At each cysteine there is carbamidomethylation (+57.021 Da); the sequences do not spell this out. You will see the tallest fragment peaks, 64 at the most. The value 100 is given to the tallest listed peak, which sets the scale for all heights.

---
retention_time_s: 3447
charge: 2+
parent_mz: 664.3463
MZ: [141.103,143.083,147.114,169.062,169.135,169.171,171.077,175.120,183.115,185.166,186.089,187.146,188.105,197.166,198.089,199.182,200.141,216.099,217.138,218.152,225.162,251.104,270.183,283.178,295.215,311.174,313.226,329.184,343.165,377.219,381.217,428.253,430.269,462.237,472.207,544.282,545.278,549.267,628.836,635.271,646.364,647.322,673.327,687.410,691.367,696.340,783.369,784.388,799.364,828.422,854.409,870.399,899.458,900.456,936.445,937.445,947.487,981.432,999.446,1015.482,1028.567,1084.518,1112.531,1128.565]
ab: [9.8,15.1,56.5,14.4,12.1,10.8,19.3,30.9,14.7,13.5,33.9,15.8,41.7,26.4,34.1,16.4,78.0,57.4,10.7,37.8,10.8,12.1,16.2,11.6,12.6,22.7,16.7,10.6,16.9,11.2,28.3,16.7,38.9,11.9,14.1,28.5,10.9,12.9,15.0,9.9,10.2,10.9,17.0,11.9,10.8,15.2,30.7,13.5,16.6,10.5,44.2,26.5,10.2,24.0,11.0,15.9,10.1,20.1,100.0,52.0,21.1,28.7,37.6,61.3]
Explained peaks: b2 at 200.141 | y9 at 1128.565 | y1 at 147.114 | y8 at 1015.482 | y2 at 218.152 | y4 at 544.282 | y3 at 381.217 | y7 at 900.456 | y5 at 673.327 | int IDN at 343.165 | b4 at 428.253 | b3 at 313.226 | y10++ at 628.836 | b2-NH3 at 183.115 | int DNLE at 472.207 | b3-H2O at 295.215 | b8 at 947.487
Best candidate: AKIDNLEYYAK 90%
Mods: none
Chemical formula: C61H94N14O19
Calculated mass: 1326.6820 Da
Explained intensity: 34%
Bonds covered: 9 of 10
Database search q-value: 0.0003
Residues the ladder does not order: N5-L6

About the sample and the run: Sample organism: Bombyx mori. Conditions of this sample: material: whole animal; time: egg, freshly laid (white); stage: egg. Cleavage enzyme: trypsin. The peptide ions were fragmented by HCD; the mass spectrometer was Orbitrap Exploris 480.